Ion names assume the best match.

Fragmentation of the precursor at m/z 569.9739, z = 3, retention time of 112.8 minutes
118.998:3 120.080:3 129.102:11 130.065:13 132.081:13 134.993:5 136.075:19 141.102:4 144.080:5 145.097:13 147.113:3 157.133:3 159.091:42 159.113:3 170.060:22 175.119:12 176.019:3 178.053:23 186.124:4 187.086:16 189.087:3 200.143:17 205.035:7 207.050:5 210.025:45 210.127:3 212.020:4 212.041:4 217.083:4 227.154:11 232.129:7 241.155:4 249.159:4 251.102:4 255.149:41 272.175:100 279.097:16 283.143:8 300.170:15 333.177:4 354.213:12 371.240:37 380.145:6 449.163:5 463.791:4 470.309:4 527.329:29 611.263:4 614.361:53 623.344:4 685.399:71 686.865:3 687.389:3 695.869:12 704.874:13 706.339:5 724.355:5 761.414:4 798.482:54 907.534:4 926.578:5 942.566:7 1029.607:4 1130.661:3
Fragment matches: y1 at 175.12, y2 at 272.18, y3 at 371.24, y3(2+) at 186.12, y11(2+) at 704.87, y12(2+) at 761.41, b2 at 300.17, y2-NH3 at 255.15, y3-NH3 at 354.21, y11-H2O(2+) at 695.87, immonium F at 120.08, immonium Y at 136.08, immonium W at 159.09
Interpretation: WLQREFYTGRVPR (prob. 0.99)
Calculated mass: 1706.9005 Da | Explained intensity: 36% | Observed mass: 1706.900 Da | Stretches of unproven order: Q3-R10

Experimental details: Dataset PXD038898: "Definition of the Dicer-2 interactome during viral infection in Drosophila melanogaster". The sample was sourced from Drosophila melanogaster. The study maps in vivo protein partners of Dicer-2 in adult fruit flies by anti-GFP immunoprecipitation and mass spectrometry. Dicer-2 null flies complemented with wild-type, helicase-mutant or RNase III-mutant GFP::Dicer-2 were compared with control lines (wild-type and GFP-expressing) after mock (TRIS) or Drosophila C virus injection, in triplicate. Sample conditions: material: whole adult flies; extract: anti-GFP immunoprecipitate. Proteolysis: trypsin. The mass spectrometer was Q Exactive.